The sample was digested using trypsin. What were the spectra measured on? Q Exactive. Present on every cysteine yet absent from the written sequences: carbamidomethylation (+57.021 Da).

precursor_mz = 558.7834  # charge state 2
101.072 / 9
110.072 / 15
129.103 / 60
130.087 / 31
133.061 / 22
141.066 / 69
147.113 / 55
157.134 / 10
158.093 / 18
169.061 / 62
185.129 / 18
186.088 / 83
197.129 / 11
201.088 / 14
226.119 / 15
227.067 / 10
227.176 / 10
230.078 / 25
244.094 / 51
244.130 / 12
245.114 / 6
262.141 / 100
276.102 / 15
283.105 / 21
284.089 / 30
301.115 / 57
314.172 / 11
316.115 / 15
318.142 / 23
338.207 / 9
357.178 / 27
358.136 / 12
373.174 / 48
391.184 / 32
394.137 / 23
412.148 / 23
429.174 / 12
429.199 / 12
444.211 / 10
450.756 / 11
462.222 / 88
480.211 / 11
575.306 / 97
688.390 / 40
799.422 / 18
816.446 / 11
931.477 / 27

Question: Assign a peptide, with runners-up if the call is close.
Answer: ANDQILAEDK [very high]

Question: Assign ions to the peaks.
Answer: 101.07 (immonium Q), 129.10 (y1-18), 130.09 (y1-17), 147.11 (y1), 157.13 (int. LA-28), 158.09 (a2), 169.06 (b2-17), 185.13 (int. LA), 186.09 (b2), 201.09 (int. AE), 227.18 (int. IL), 230.08 (int. ND), 244.09 (int. DQ), 244.13 (y2-18), 245.11 (y2-17), 262.14 (y2), 283.11 (b3-18), 284.09 (b3-17), 301.12 (b3), 314.17 (int. LAE), 316.12 (int. AED), 357.18 (int. DQI), 358.14 (int. NDQ), 373.17 (y3-18), 391.18 (y3), 412.15 (b4-17), 429.17 (b4), 429.20 (int. LAED), 444.21 (y4-18), 462.22 (y4), 575.31 (y5), 688.39 (y6), 799.42 (y7-17), 816.45 (y7), 931.48 (y8)

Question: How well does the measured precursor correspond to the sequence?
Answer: Computed m/z 558.7802, giving +5.7 ppm error.

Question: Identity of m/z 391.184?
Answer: m/z 391.184 = y3; the last 3 residues (EDK), charge 1+.

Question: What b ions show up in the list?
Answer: b2, b3 and b4.